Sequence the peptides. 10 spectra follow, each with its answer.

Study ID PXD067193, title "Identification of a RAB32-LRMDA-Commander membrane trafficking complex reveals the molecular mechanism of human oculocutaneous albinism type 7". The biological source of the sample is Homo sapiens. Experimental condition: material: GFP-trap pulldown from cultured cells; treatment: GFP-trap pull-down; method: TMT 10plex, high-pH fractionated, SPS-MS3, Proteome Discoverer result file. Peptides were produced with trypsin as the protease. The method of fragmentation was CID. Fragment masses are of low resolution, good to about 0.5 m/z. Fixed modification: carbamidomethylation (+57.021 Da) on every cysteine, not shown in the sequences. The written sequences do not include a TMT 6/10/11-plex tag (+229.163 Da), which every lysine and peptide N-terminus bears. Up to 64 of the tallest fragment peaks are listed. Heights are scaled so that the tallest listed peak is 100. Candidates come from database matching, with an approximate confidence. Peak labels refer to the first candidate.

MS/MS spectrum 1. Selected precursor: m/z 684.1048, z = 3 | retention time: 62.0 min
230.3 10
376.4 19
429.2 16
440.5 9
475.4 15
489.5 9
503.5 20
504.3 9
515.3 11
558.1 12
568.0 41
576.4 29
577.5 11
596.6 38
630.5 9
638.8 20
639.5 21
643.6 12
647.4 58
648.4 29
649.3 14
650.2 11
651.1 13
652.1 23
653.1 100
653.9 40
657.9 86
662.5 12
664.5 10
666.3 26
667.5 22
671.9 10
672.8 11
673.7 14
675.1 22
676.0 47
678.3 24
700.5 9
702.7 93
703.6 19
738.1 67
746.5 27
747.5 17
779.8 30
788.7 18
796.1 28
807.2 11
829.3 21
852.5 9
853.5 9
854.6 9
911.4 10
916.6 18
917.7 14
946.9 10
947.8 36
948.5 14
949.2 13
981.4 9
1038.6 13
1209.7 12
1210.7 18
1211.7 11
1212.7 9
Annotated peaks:
y1 +K	376.4
y2 +V	475.4
y3 +T	576.4
y4 +A	647.4
y5 +V	746.5
y7 +GL	916.6
y11^2	676.0
y12^2 +K	854.6
b2 +LK	700.5
b5^2 +PAH	503.5
b6^2 +E	568.0
b7^2 +G	596.6
b8^2 +L	653.1
b9^2 +V	702.7
b10^2 +A	738.1
b11^2 +T	788.7
y4-NH3	630.5
p-H2O^3	678.3
y3 iso1	577.5
y4 iso1	648.4
Shortlist:
  LKPAHEGLVATVK 0.99
Modified residues: only the fixed ones
Theoretical neutral mass: 2049.2919 Da
Share of listed intensity explained: 47%
Organism: Homo sapiens
Order taken from the database: P3-H5

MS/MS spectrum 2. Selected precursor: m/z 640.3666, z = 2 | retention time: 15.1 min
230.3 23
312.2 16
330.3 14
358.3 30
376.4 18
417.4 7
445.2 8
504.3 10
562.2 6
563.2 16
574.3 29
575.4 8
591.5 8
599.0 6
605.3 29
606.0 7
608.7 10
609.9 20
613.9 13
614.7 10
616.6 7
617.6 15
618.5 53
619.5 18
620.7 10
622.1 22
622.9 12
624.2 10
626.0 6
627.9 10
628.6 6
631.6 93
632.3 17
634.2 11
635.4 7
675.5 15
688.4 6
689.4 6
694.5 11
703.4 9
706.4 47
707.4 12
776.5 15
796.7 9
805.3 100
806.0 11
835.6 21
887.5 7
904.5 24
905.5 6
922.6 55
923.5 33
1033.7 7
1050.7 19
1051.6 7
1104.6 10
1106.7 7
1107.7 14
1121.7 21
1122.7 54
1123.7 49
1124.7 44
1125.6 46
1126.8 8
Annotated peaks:
y1 +K	376.4
y2 +Q	504.3
y4 +TT	706.4
y5 +E	835.6
y6 +S	922.6
b1 +Q	358.3
b2 +S	445.2
b3 +E	574.3
b4 +T	675.5
b5 +T	776.5
b6 +Q	904.5
y4-H2O	688.4
y4-NH3	689.4
b6-NH3	887.5
a1	330.3
a2	417.4
p-H2O^2	631.6
b3 iso1	575.4
y4 iso1	707.4
y6 iso1	923.5
Shortlist:
  QSETTQK 0.99
Modified residues: only the fixed ones
Theoretical neutral mass: 1278.7185 Da
Share of listed intensity explained: 36%
Organism: Homo sapiens
Order taken from the database: none

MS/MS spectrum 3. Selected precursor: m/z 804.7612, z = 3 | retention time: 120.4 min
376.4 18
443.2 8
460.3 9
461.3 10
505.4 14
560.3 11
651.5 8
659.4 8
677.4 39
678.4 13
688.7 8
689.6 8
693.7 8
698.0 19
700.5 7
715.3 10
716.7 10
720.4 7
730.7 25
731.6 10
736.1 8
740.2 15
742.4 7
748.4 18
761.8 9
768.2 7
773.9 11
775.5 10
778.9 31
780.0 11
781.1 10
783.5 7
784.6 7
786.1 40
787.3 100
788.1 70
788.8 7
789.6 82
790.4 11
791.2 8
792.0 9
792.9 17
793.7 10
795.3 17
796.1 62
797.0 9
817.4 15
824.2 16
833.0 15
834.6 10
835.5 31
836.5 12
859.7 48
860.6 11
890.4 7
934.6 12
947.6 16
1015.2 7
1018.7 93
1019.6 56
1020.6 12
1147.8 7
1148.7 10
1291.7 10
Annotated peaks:
y1 +K	376.4
y2 +E	505.4
y4 +DG	677.4
y5 +A	748.4
y6 +S	835.5
y7 +V	934.6
y11^2	698.0
b4	720.4
b5 +N	834.6
b6 +L	947.6
b7 +A	1018.7
b11^2	740.2
b12^2 +V	789.6
b13^2 +S	833.0
y4-H2O	659.4
b13-H2O^2	824.2
b14-H2O^2	859.7
b5-NH3 or y6-H2O	817.4
y4 iso1	678.4
y6 iso1	836.5
b7 iso1	1019.6
Shortlist:
  EIFTNLAPFSEVSADGEK 0.99
Modified residues: only the fixed ones
Theoretical neutral mass: 2411.2626 Da
Share of listed intensity explained: 45%
Order taken from the database: E1-T4, P8-E11, D15-G16

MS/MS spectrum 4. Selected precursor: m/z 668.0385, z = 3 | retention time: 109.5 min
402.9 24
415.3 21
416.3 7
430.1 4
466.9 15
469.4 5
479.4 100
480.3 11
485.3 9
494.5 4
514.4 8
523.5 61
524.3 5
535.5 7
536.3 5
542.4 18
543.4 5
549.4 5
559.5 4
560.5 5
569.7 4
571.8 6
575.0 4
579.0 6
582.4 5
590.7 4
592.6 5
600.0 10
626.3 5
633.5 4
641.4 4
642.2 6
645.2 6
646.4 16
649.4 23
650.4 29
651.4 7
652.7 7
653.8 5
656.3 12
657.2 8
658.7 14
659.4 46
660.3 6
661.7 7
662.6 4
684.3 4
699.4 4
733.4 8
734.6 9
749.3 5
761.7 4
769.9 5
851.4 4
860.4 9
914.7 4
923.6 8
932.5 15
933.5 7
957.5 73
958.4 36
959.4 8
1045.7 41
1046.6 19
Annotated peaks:
y8	860.4
y9 +P	957.5
y9^2	479.4
y11^2 +QL	600.0
b5	733.4
b6^2 +A	402.9
b7 +Q	932.5
b7^2	466.9
b8 +L	1045.7
b8^2	523.5
b9^2 +P	571.8
b12^2 +PEV	734.6
b13^2 +A	769.9
b8-H2O^2	514.4
b7 iso1	933.5
y9 iso1	958.4
b8 iso1	1046.6
Shortlist:
  VSFLGAQLPPEVAAM[Oxidation]AR 0.90
Modified residues: oxidation on M15
Theoretical neutral mass: 2001.0920 Da
Share of listed intensity explained: 53%
Organism: Homo sapiens
Order taken from the database: V1-G5, P10-V12, A14-R17

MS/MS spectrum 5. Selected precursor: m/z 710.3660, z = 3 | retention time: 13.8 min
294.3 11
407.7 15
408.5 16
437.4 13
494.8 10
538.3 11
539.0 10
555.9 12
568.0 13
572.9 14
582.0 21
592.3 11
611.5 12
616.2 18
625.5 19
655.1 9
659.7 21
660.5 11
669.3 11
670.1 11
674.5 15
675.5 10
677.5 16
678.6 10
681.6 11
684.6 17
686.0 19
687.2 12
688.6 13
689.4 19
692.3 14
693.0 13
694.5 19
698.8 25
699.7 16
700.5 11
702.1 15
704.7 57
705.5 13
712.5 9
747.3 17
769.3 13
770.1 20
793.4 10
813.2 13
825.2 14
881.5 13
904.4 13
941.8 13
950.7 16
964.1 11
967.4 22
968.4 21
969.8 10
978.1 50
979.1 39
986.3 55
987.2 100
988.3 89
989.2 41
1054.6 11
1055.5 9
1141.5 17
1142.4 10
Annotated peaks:
y5	592.3
y7 +SN	793.4
y9 +SS	967.4
y10 +S	1054.6
y11 +S	1141.5
b1^2 +K	294.3
b5^2	494.8
b7^2 +SS	582.0
b8^2 +S	625.5
b9^2 +S	669.3
b10^2 +S	712.5
b12^2 +NS	813.2
b15^2 +SNE	978.1
p-H2O^3	704.7
y10 iso1	1055.5
y11 iso1	1142.4
Shortlist:
  KLNSSSSSSSNSSNER 0.99
Modified residues: only the fixed ones
Theoretical neutral mass: 2128.0762 Da
Share of listed intensity explained: 24%
Organism: Homo sapiens
Order taken from the database: L2-S5, S13-E15

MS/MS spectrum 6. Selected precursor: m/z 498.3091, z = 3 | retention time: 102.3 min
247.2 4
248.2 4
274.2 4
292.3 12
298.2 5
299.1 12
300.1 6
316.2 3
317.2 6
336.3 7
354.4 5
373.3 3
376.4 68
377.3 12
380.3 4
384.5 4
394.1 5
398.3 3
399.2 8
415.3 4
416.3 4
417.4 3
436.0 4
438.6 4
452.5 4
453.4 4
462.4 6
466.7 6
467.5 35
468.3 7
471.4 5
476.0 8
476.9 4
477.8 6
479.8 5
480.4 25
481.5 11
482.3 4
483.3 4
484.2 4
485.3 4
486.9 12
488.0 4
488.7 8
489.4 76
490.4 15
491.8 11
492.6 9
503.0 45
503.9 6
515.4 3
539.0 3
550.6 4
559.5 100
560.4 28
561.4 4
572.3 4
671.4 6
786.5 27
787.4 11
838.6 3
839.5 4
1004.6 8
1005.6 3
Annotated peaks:
y1 +K	376.4
y2 +L	489.4
y3 +A	560.4
b3 +ATI	515.4
b4 +G	572.3
b5 +V	671.4
b6 +D	786.5
b7^2 +F	467.5
b8 +A	1004.6
b8^2	503.0
b9^2 +L	559.5
y2-H2O	471.4
p-H2O^3	492.6
y1 iso1	377.3
y2 iso1	490.4
y3 iso1	561.4
b6 iso1	787.4
b8 iso1	1005.6
Shortlist:
  ATIGVDFALK 0.99
Modified residues: only the fixed ones
Theoretical neutral mass: 1491.9067 Da
Share of listed intensity explained: 63%
Order taken from the database: A1-I3

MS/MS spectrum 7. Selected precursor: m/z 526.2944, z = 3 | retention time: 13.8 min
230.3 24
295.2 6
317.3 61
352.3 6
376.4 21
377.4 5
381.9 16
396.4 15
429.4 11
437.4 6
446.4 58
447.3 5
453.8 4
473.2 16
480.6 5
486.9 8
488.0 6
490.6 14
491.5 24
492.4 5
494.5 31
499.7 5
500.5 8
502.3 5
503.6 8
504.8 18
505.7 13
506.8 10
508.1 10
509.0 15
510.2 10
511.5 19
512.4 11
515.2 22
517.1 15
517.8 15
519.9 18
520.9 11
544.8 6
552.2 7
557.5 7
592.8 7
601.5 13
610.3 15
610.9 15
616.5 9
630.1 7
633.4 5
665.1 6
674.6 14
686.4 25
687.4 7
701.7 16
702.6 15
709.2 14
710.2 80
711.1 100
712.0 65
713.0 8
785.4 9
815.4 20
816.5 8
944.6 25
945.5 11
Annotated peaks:
y1 +K	376.4
y3 +TR	633.4
y3^2	317.3
y4^2 +E	381.9
y5^2 +E	446.4
b2 +AQ	429.4
b3 +Q	557.5
b4 +E	686.4
b5 +E	815.4
b6 +E	944.6
b6^2	473.2
b8^2 +TR	601.5
y3-NH3	616.5
y5-H2O^2	437.4
y1 iso1	377.4
b4 iso1	687.4
b5 iso1	816.5
b6 iso1	945.5
Shortlist:
  AQQEEETRK 0.98
Modified residues: only the fixed ones
Theoretical neutral mass: 1575.8622 Da
Share of listed intensity explained: 30%
Organism: Homo sapiens
Order taken from the database: A1-Q2, T7-R8

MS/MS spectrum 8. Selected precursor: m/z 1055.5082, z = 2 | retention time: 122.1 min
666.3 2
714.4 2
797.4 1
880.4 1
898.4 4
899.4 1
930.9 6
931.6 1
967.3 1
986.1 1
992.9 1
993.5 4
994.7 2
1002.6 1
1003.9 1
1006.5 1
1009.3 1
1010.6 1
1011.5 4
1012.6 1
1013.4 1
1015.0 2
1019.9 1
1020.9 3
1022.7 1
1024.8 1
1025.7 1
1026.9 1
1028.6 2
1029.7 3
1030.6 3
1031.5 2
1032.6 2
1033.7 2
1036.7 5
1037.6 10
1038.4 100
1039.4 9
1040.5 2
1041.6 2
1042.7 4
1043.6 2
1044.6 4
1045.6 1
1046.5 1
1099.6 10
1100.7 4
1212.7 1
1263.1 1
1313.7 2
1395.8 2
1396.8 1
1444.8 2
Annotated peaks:
y8	1099.6
b5	898.4
b6 +I	1011.5
b6-H2O	993.5
b5 iso1	899.4
b6-H2O iso1	994.7
b6 iso1	1012.6
y8 iso1	1100.7
Shortlist:
  CFEMTIPQFQNFYR 0.90
Modified residues: only the fixed ones
Theoretical neutral mass: 2109.0015 Da
Share of listed intensity explained: 13%
Organism: Homo sapiens
Order taken from the database: C1-T5, P7-R14

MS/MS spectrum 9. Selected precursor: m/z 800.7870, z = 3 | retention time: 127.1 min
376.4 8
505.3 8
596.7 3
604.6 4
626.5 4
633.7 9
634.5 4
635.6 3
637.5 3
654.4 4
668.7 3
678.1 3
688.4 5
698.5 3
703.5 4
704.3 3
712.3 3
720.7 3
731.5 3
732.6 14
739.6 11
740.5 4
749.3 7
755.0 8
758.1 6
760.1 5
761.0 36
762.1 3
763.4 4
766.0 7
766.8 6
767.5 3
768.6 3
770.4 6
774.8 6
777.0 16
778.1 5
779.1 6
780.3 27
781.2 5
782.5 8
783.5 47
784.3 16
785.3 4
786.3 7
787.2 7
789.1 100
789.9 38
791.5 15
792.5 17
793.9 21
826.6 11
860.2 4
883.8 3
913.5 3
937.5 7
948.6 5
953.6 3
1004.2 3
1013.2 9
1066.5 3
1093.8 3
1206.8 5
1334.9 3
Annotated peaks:
y1 +K	376.4
y2 +E	505.3
y4 +DE	749.3
y6 +GM	937.5
y7 +E	1066.5
y9^2 +LQ	654.4
b4	626.5
b5 +I	739.6
b6 +S	826.6
b9 +GPI	1093.8
b10 +L	1206.8
b11 +Q	1334.9
b12^2 +E	732.6
b13^2 +G	761.0
b16^2 +MDE	948.6
b17^2 +E	1013.2
b5 iso1	740.5
Shortlist:
  LGLIISGPILQEGMDEEK 0.90
Modified residues: only the fixed ones
Theoretical neutral mass: 2399.3387 Da
Share of listed intensity explained: 23%
Organism: Homo sapiens
Order taken from the database: L1-I4, G7-I9, D15-E16

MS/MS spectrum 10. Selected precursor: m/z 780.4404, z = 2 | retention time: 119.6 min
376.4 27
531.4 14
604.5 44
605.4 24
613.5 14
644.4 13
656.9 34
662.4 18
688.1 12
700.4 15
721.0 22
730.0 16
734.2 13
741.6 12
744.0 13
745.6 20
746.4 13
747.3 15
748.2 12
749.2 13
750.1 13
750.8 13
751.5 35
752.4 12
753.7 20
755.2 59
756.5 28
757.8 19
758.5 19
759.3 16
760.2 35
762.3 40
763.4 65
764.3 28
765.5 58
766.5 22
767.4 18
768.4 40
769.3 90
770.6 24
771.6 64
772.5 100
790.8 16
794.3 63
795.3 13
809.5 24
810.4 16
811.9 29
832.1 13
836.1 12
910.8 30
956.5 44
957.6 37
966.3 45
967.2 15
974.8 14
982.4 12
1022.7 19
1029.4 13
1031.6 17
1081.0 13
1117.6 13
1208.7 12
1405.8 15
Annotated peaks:
y1 +K	376.4
y3 +PM	604.5
y4 +F	751.5
b3 +TLS	531.4
b4 +M	662.4
b5 +F	809.5
b6 +F	956.5
b4-H2O	644.4
p-H2O^2	771.6
y3 iso1	605.4
y4 iso1	752.4
b5 iso1	810.4
Shortlist:
  TLSMFFPMK 0.90
Modified residues: only the fixed ones
Theoretical neutral mass: 1558.8657 Da
Share of listed intensity explained: 20%
Organism: Homo sapiens
Order taken from the database: T1-S3, P7-M8